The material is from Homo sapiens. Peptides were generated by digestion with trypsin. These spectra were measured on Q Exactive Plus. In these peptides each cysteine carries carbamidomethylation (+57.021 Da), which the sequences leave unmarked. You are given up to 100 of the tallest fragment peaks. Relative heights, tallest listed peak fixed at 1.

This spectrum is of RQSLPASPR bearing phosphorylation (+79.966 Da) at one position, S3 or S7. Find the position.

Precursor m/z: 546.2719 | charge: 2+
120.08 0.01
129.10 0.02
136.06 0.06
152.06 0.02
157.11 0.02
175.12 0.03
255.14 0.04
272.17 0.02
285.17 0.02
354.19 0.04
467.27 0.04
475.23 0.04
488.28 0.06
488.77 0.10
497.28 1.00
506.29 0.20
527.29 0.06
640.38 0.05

It is on S3, making the peptide RQS(ph)LPASPR. Judged by y5 at 527.29 and y6 at 640.38, the fit is to S3 and not to S7.

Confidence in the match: 0.99
Fragment annotation: 157.11 = y1-H2O; 175.12 = y1; 255.14 = y2-NH3; 272.17 = y2; 285.17 = b2; 354.19 = b3-H3PO4; 467.27 = b4-H3PO4; 497.28 = parent-H3PO4(2+); 527.29 = y5; 640.38 = y6